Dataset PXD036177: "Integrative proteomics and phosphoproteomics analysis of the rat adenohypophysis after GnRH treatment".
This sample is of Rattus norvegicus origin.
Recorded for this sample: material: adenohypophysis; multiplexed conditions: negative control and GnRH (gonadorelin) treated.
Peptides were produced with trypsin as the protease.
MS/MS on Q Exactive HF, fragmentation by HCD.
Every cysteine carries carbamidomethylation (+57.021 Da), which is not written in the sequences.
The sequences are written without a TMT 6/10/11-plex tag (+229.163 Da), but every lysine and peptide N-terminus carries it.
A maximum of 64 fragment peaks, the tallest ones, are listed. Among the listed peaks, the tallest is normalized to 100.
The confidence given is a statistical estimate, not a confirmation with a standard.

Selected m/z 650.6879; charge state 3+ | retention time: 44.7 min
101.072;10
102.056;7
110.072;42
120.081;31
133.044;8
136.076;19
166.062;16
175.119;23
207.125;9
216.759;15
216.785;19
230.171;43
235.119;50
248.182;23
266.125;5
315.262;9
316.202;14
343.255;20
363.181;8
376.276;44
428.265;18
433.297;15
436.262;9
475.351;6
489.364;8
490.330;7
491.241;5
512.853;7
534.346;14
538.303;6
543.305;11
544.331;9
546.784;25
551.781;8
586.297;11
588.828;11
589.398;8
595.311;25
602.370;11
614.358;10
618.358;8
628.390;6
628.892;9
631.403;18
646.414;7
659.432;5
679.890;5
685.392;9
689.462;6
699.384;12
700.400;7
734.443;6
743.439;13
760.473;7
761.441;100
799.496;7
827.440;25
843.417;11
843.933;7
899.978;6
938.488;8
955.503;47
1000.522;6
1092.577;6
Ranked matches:
- IFVGDPHQQIYTFR (0.99)
Elemental formula: C89[13C]4H137N22[15N]O23
Monoisotopic mass: 1949.0362 Da
Precursor mass error: +2.9 ppm
Backbone bonds with an ion: 10 of 13
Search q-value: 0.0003
Source protein: F-box DNA helicase 1 (Fbh1, A6JLR6)
Location: 667-680
Neutral mass: 1949.042 Da
Stretches of unproven order: F2-V3, Y11-F13
Matched peaks: 761.441: b5, 235.119: int PH, 955.503: y7, 230.171: intact tag, 110.072: imm H, 120.081: imm F, 546.784: y8²⁺, 595.311: y9²⁺, 827.440: y6, 175.119: y1, 343.255: b1, 136.076: imm Y, 699.384: y5, 586.297: y4, 101.072: imm Q, 315.262: a1, 207.125: int PH-CO, 363.181: int PHQ, 589.398: b3, 646.414: b4, 266.125: int HQ, 491.241: int PHQQ